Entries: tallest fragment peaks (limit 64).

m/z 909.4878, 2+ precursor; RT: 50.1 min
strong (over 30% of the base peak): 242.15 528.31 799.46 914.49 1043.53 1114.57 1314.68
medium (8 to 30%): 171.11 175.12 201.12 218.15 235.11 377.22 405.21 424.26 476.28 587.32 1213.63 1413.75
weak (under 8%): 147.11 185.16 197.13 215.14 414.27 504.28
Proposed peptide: GLAYVTVAEDGTLGGPVAK
Certainty: very likely, 95%
Mods: none
Formula: C81H132N20O27
Monoisotopic mass: 1816.9571 Da
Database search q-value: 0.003
Observed mass: 1816.961 Da
Stretches of unproven order: G1-L2, G11-L13, P16-V17
Annotated peaks:
147.11,y1
171.11,b2
197.13,int. PV
201.12,y2-17
215.14,int. TL
218.15,y2
235.11,int. AY
242.15,b3
377.22,a4
405.21,b4
414.27,y4
476.28,a5
504.28,b5
528.31,y6
587.32,b6-18
799.46,y9
914.49,y10
1043.53,y11
1114.57,y12
1213.63,y13
1314.68,y14
1413.75,y15

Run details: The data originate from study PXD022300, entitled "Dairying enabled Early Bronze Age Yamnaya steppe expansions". Sample conditions: organism: Homo sapiens; material: dental calculus (ancient). Protein digestion was performed with trypsin. Analysis was carried out on Q Exactive HF.